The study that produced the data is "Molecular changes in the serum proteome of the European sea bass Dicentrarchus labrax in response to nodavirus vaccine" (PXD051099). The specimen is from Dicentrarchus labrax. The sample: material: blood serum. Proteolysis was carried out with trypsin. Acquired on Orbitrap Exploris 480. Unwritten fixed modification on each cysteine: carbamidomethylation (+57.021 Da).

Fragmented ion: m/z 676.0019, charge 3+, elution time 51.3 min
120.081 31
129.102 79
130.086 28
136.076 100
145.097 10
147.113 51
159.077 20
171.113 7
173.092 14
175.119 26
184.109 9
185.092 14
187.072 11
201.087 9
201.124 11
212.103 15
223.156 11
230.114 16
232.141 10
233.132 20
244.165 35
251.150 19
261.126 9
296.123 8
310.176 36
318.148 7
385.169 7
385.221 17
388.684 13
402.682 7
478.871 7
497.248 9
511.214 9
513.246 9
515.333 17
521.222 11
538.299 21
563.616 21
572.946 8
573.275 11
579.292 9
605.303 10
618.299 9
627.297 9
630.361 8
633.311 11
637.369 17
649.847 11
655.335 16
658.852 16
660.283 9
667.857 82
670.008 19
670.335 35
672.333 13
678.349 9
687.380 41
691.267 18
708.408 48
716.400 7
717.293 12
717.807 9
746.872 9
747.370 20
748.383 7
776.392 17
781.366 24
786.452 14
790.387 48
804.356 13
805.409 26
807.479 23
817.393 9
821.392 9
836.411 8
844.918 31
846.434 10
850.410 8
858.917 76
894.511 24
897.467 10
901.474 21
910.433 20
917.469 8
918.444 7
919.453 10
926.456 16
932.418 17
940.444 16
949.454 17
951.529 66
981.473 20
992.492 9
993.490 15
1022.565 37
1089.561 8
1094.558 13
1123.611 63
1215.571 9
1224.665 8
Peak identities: 147.11 [y1 +K]; 310.18 [y2 +Y]; 817.39 [y6]; 821.39 [y13^2+]; 385.22 [b3 +RLD]; 672.33 [b6 +GTE]; 605.30 [b10^2+]; 746.87 [b12^2+ +PW]; 790.39 [b13^2+ +S]; 858.92 [b14^2+ +H]; 940.44 [b15^2+ +Y]; 129.10 [y1-H2O]; 130.09 [y1-NH3]; 926.46 [y15-H2O^2+]; 184.11 [b3-H2O^2+]; 850.41 [b14-NH3^2+]; 670.01 [precursor-H2O^3+]; 670.34 [precursor-NH3^3+]; 120.08 [F immonium]; 136.08 [Y immonium]
Proposed peptide: RLDGTESFFRPWSHYK
Probability correct: 0.90
Close rivals: n/a
PTMs: none | Calculated monoisotopic mass: 2024.9857 Da | Matched intensity: 32% | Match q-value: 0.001 | Protein: Fibrinogen C-terminal domain-containing protein (LOC127355608, A0A8C4DLX5) | Precursor neutral mass: 2024.984 Da | Order not shown by the fragments: R1-D3, G4-E6, S7-R10, P11-W12
Probable second peptide in the scan: QTTAGSVAVYLSR/2 at m/z 676.86, with 175.12 [y1]; 230.11 [b2]; 538.30 [y4]; 637.37 [y5]; 708.41 [y6]; 894.51 [y8]; 951.53 [y9]; 1022.57 [y10]; 1123.61 [y11]; 1224.67 [y12]